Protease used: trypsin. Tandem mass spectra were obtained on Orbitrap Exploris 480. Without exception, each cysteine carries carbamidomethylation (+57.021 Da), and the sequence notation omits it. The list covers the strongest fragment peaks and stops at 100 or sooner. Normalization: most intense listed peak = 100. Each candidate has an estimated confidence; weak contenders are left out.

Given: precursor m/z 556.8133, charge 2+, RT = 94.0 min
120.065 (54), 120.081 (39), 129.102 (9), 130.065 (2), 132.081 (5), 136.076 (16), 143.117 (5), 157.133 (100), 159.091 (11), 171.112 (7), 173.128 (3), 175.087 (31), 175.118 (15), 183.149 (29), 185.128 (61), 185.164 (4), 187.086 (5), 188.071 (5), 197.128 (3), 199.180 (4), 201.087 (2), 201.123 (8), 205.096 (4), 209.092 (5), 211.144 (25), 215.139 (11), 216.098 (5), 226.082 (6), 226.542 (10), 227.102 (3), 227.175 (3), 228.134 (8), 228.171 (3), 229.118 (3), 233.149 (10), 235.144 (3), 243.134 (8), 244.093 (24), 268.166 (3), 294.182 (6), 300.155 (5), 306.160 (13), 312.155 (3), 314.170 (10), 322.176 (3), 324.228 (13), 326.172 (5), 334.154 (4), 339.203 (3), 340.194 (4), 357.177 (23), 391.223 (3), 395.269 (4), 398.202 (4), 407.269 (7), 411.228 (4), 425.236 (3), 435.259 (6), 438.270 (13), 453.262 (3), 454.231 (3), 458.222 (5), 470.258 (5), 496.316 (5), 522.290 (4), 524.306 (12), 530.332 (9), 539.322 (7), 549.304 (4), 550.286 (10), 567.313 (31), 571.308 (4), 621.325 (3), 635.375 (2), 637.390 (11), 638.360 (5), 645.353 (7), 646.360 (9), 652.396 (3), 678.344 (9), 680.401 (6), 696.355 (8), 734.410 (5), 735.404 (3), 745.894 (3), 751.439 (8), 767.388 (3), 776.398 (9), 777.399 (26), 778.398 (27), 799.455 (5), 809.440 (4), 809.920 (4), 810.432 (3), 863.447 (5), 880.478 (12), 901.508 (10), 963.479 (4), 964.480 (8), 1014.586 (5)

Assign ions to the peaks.
120.065 [y1 +T], 233.149 [y2 +L], 799.455 [y7], 185.128 [b2 +AI], 314.170 [b3 +E], 411.228 [b4 +P], 524.306 [b5 +L], 637.390 [b6 +L], 751.439 [b7 +N], 880.478 [b8 +E], 215.139 [y2-H2O], 458.222 [y4-H2O], 571.308 [y5-H2O], 734.410 [b7-NH3], 863.447 [b8-NH3], 157.133 [a2], 496.316 [a5], 324.228 [internal-PLL], 357.177 [internal-LNE], 438.270 [internal-PLLN], 470.258 [internal-LLNE], 567.313 [internal-PLLNE], 680.401 [internal-PLLNEL]

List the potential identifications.
1) AIEPLLNELT (firm)

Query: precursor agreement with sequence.
The calculated m/z is 556.8135, so the error is -0.4 ppm.

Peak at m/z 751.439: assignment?
The signal at m/z 751.439 is annotated b7: the first 7 residues (AIEPLLN), charge 1+.